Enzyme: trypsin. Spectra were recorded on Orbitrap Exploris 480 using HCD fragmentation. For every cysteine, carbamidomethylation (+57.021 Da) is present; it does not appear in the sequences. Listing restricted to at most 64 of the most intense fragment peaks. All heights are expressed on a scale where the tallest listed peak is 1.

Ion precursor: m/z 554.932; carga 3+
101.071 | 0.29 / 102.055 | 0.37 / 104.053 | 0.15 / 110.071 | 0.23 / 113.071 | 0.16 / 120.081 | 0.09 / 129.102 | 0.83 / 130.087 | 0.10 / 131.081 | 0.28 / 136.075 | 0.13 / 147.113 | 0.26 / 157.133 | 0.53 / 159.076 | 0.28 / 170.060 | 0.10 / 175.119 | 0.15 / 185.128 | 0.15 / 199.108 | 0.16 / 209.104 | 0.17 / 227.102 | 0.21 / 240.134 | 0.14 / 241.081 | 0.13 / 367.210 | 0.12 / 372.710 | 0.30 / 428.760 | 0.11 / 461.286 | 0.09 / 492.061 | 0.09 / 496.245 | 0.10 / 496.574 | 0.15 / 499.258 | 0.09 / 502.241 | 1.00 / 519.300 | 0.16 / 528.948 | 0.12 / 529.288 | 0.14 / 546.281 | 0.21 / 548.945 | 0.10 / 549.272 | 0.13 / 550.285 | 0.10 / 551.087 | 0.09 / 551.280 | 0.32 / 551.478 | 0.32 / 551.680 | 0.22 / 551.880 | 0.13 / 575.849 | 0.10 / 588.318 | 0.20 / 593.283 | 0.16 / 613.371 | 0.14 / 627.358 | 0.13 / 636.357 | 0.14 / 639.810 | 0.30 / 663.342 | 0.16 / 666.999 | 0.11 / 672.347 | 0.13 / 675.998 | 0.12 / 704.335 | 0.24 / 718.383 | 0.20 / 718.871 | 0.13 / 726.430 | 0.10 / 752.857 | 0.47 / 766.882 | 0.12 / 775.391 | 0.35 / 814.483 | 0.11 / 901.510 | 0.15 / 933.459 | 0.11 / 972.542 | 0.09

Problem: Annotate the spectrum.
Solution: y12+++ at 502.241, y1-H2O+ at 129.102, y12++ at 752.857, Imm-E at 102.055, y10++ at 639.810, Imm-Q at 101.071, a2+ at 131.081, b2+ at 159.076, y1+ at 147.113, y11++ at 704.335, Imm-H at 110.071, Imm-M at 104.053, Imm-Y at 136.075, y9-H2O++ at 549.272, y5+ at 627.358, y1-NH3+ at 130.087, y6+ at 726.430, y4+ at 499.258

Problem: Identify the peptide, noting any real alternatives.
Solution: {"GTPEYEEMVKSHQK": "secure"}